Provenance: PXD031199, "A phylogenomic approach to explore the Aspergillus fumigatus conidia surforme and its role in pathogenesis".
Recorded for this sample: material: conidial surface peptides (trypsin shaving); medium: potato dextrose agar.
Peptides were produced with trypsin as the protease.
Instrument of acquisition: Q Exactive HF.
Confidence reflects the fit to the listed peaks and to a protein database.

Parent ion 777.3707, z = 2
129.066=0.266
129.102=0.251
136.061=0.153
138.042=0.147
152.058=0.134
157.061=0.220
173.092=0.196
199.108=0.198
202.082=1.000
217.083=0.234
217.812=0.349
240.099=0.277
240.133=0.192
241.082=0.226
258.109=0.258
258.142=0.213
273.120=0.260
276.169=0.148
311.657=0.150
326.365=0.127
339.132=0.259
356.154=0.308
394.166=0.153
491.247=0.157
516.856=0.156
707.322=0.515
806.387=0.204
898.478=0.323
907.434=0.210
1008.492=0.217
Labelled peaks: 491.247 (y4) | 707.322 (y6) | 806.387 (y7) | 907.434 (y8) | 1008.492 (y9) | 202.082 (b2) | 273.120 (b3) | 129.102 (y1-H2O) | 258.142 (y2-NH3) | 356.154 (b4-H2O) | 173.092 (int(AT)) | 217.083 (int(SE)) | 240.099 (int(EQ-H2O)) | 258.109 (int(EQ))
Sequences that fit:
1) SNATATTTVSESEQK: 0.99
Mods: none | Theoretical neutral mass: 1552.7217 Da | Precursor error: +3.3 ppm | Bond coverage: 7 of 14 | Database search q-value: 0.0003 | Protein: LsmAD domain-containing protein (ALT_8276, A0AAN6BKY0) | Neutral mass: 1552.727 Da | Order taken from the database: S1-N2, T4-T6, S10-E11, S12-K15